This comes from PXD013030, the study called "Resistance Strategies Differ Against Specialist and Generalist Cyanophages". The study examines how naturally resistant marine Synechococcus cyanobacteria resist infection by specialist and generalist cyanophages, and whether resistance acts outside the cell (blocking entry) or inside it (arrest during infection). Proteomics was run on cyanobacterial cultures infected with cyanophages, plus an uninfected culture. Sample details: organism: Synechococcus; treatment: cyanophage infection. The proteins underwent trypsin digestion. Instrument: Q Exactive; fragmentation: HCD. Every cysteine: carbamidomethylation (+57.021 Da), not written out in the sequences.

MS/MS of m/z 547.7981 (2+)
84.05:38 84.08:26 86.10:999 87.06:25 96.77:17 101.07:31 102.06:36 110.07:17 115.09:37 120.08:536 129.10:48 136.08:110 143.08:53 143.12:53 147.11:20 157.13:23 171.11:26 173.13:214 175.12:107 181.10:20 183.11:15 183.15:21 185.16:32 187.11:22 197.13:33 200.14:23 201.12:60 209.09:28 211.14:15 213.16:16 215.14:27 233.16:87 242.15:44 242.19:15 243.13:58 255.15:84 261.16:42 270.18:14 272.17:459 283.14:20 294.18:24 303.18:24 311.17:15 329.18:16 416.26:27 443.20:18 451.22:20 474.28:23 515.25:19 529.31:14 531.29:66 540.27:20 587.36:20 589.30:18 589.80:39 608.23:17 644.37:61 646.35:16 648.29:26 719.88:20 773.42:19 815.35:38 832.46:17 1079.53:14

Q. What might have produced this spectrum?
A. [Gln->pyro-Glu]-QPLELDLQR, confident, 99%

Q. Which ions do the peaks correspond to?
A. 84.05 (a(1)), 86.10 (immonium L/I), 101.07 (immonium Q), 102.06 (immonium E), 175.12 (y(1)), 181.10 (a(2)), 209.09 (b(2)), 294.18 (a(3)), 303.18 (y(2)), 416.26 (y(3)), 451.22 (b(4)), 531.29 (y(4)), 644.37 (y(5)), 773.42 (y(6))

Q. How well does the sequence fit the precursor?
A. Taking 547.7957 as the calculated m/z, the error equals +4.4 ppm.

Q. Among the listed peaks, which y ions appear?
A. y1, y2, y3, y4, y5 and y6.